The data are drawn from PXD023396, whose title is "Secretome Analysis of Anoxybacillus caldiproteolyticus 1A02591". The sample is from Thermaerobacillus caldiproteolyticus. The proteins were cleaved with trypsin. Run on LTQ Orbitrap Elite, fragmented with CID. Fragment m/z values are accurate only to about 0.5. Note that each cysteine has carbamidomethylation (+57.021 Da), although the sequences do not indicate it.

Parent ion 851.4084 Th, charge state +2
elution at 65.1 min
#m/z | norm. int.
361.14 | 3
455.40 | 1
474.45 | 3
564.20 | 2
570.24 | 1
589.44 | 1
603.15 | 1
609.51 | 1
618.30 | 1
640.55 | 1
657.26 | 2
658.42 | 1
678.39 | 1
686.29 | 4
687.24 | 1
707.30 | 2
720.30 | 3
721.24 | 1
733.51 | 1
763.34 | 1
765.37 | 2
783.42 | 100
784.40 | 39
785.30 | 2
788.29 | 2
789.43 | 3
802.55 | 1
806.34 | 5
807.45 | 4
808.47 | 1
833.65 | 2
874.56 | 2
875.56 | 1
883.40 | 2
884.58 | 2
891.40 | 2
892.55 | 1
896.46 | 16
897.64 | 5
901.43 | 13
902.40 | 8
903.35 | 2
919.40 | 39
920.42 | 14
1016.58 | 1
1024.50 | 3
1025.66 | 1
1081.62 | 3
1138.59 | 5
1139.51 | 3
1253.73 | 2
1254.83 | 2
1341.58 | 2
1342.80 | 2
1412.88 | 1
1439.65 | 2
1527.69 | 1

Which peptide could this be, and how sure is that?
VYGEDGGQLPPDIADR (99%)

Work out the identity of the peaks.
ion	m/z
y(7)	783.42
y(7) isotope	784.40
b(9)	919.40
y(8)	896.46
b(9) isotope	920.42
b(9)-H2O	901.43
y(8) isotope	897.64
b(8)	806.34
y(11)	1138.59
y(6)	686.29
y(14) 2+	720.30
y(3)	361.14
b(8)-NH3	789.43
y(4)	474.45
y(11) isotope	1139.51
y(9)	1024.50
y(10)	1081.62
a(9)	891.40
b(8)-H2O	788.29
b(13)	1341.58
y(9) isotope	1025.66
b(15)	1527.69
y(6) isotope	687.24

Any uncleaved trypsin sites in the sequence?
No missed cleavages.

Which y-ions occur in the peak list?
y3, y4, y6, y7, y8, y9, y10, y11 and y14.